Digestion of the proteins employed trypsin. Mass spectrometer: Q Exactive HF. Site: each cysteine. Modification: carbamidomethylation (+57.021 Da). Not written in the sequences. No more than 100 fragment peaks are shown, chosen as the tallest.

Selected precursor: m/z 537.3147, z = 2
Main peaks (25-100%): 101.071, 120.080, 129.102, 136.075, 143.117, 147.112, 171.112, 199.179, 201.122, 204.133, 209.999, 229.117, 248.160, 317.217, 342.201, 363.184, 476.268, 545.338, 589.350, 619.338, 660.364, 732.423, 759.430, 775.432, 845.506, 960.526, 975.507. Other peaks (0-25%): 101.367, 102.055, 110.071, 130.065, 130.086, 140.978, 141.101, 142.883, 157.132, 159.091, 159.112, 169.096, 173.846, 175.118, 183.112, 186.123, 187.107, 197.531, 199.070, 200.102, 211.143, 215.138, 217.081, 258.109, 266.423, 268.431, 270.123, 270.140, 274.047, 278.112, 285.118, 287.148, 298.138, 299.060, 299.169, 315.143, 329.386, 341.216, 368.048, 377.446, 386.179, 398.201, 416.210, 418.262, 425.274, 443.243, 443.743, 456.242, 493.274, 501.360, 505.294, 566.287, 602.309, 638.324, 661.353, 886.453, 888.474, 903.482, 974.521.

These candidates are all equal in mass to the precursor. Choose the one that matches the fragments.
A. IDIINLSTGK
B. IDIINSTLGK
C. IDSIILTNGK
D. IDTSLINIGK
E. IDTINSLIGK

B, peptide IDIINSTLGK. b and y ions matched: 9 for A, 11 for B, 5 for C, 6 for D and 7 for E.

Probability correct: 99%
Labelled peaks: 129.10: y1-H2O | 130.09: y1-NH3 | 147.11: y1 | 186.12: y2-H2O | 187.11: y2-NH3 | 201.12: a2 | 204.13: y2 | 229.12: b2 | 317.22: y3 | 341.22: internal IIN | 342.20: b3 | 416.21: internal INST | 418.26: y4 | 456.24: internal DIIN | 505.29: y5 | 602.31: y6-NH3 | 619.34: y6 | 732.42: y7 | 845.51: y8 | 960.53: y9